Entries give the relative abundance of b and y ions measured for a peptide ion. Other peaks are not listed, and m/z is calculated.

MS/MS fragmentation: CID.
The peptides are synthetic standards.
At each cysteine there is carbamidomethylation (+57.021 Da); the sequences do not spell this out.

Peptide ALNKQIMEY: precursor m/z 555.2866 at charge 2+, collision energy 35
799.449(100%) <b7>
928.492(90%) <b8>
464.750(87%) <b8^2>
668.409(80%) <b6>
442.164(48%) <y3>
925.445(38%) <y7>
182.081(30%) <y1>
311.124(26%) <y2>
427.266(11%) <b4>
185.128(8%) <b2>
683.307(8%) <y5>
811.402(8%) <y6>
400.228(6%) <b7^2>
463.226(6%) <y7^2>
299.171(5%) <b3>
519.768(5%) <y8^2>

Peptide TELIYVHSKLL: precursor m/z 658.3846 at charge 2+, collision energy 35
592.837(100%) <b10^2>
543.340(21%) <y9^2>
859.504(21%) <y7>
344.182(15%) <b3>
597.372(14%) <y5>
1071.583(14%) <b9>
536.295(13%) <b9^2>
231.098(11%) <b2>
620.329(9%) <b5>
856.456(9%) <b7>
299.190(8%) <y5^2>
696.440(8%) <y6>
972.588(8%) <y8>
1085.672(7%) <y9>
457.266(6%) <b4>
460.313(6%) <y4>
486.797(5%) <y8^2>
607.861(5%) <y10^2>
719.397(5%) <b6>
245.186(4%) <y2>
373.281(4%) <y3>
428.732(4%) <b7^2>
943.488(4%) <b8>
430.255(3%) <y7^2>
472.248(3%) <b8^2>
1184.667(2%) <b10>

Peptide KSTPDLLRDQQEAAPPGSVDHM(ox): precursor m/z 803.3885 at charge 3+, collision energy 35
777.400(100%) <b14^2>
855.367(66%) <y8>
1140.532(42%) <y21^2>
1046.492(36%) <y19^2>
1053.527(26%) <b20^2>
940.452(18%) <y17^2>
428.187(15%) <y8^2>
1097.016(14%) <y20^2>
758.314(11%) <y7>
996.013(10%) <b19^2>
997.441(10%) <y10>
706.362(9%) <b12^2>
1026.558(9%) <b9>
1122.056(8%) <b21^2>
513.783(7%) <b9^2>
529.262(7%) <b5>
926.404(7%) <y9>
1553.792(7%) <b14>
661.261(6%) <y6>
741.881(6%) <b13^2>
755.430(6%) <b7>
303.112(5%) <y2>
642.346(5%) <b6>
825.926(4%) <b15^2>
997.965(4%) <y18^2>
577.812(3%) <b10^2>
691.804(3%) <y13^2>
749.317(3%) <y14^2>
418.139(2%) <y3>
827.368(2%) <y15^2>
874.452(2%) <b16^2>
883.910(2%) <y16^2>
946.479(2%) <b18^2>
1126.483(2%) <y11>
317.182(1%) <b3>
456.269(1%) <b8^2>
463.705(1%) <y9^2>
517.208(1%) <y4>

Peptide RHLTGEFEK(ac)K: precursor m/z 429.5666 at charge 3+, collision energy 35
593.329(100%) <y4>
407.251(89%) <b3>
779.393(74%) <y6>
347.685(67%) <b6^2>
254.653(61%) <b4^2>
317.218(53%) <y2>
421.219(45%) <b7^2>
294.167(43%) <b2>
297.168(38%) <y4^2>
485.741(38%) <b8^2>
508.299(28%) <b4>
694.363(27%) <b6>
570.793(26%) <b9^2>
446.261(22%) <y3>
283.164(20%) <b5^2>
390.200(16%) <y6^2>
147.587(15%) <b2^2>
440.724(15%) <y7^2>
147.113(14%) <y1>
565.320(13%) <b5>
159.113(11%) <y2^2>
204.129(9%) <b3^2>
880.441(8%) <y7>
497.266(5%) <y8^2>
722.372(5%) <y5>
361.690(3%) <y5^2>
841.432(3%) <b7>
993.525(2%) <y8>

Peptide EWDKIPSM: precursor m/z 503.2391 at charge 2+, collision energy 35
334.143(100%) <y3>
447.227(25%) <y4>
690.349(11%) <y6>
316.129(7%) <b2>
575.322(7%) <y5>
672.335(7%) <b5>
428.714(6%) <b7^2>
237.090(5%) <y2>
150.058(4%) <y1>
856.420(3%) <b7>
280.129(2%) <b4^2>
438.718(2%) <y7^2>
559.251(2%) <b4>
288.165(1%) <y5^2>

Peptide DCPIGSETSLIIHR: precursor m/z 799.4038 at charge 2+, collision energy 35
661.875(100%) <y12^2>
741.890(73%) <y13^2>
1112.606(37%) <y10>
425.262(14%) <y3>
1322.743(13%) <y12>
839.510(11%) <y7>
1055.584(11%) <y9>
538.346(10%) <y4>
968.552(9%) <y8>
312.178(8%) <y2>
738.462(8%) <y6>
1173.546(8%) <b11>
613.349(6%) <y11^2>
1423.689(6%) <b13>
486.202(5%) <b4>
651.430(5%) <y5>
759.298(5%) <b7>
556.807(4%) <y10^2>
1060.462(4%) <b10>
1286.630(4%) <b12>
276.065(3%) <b2>
543.223(3%) <b5>
630.255(3%) <b6>
1225.690(3%) <y11>
373.118(2%) <b3>
484.780(2%) <y8^2>
860.345(2%) <b8>
528.296(1%) <y9^2>
712.348(1%) <b13^2>
947.378(1%) <b9>

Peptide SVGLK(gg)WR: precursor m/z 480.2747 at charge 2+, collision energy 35
387.224(100%) <y5^2>
773.442(85%) <y5>
603.336(43%) <y3>
361.198(29%) <y2>
187.108(18%) <b2>
599.351(16%) <b5>
357.213(13%) <b4>
244.129(12%) <b3>
716.420(7%) <y4>
785.430(6%) <b6>
358.714(4%) <y4^2>
436.759(4%) <y6^2>
175.119(3%) <y1>